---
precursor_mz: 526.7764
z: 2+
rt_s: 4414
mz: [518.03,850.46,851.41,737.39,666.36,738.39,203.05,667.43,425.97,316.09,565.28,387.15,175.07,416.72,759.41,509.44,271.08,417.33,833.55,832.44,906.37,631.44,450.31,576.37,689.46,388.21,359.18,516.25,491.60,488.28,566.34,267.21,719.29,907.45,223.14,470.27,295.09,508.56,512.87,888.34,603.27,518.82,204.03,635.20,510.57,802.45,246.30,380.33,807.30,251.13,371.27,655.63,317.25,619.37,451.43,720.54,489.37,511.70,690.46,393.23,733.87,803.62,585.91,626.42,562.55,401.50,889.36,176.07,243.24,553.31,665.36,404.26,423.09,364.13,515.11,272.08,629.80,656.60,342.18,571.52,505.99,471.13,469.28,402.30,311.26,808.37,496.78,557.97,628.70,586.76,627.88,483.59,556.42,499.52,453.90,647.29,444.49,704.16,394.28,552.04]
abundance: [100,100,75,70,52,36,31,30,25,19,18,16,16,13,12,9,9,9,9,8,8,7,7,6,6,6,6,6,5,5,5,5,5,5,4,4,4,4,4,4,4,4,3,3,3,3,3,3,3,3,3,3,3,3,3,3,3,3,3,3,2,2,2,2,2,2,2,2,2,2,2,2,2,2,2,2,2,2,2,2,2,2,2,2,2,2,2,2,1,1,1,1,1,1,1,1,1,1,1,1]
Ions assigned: y2+ +VK 246.30, y3+ +F 393.23, y4+ +G 450.31, y5+ +D 565.28, y6+ +T 666.36, y7+ +A 737.39, y8+ +L 850.46, y8++ 425.97, b2+ +AM 203.05, b3+ +L 316.09, b4+ +A 387.15, b5+ +T 488.28, b6+ +D 603.27, b8+ +GF 807.30, b9+ +V 906.37, y7-H2O+ 719.29, y8-H2O+ 832.44, y8-H2O++ 416.72, b5-H2O+ 470.27, b9-H2O+ 888.34, a2+ 175.07, a4+ 359.18, parent-H2O++ 518.03, b4+ M+1 388.21, y4+ M+1 451.43, b5-H2O+ M+1 471.13, y5+ M+1 566.34, y6+ M+1 667.43, y7+ M+1 738.39, b8+ M+1 808.37, b9-H2O+ M+1 889.36, b9+ M+1 907.45
Suggested sequence: AMLATDGFVK (confidence 99%)
Modifications: none
Mass error: +1.0 ppm
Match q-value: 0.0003
Precursor neutral mass: 1051.538 Da
Stretches of unproven order: A1-M2

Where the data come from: Peptides were generated by digestion with trypsin. Run on LTQ Orbitrap, fragmented with CID. Fragments were measured at unit resolution, so match them within 0.5 m/z.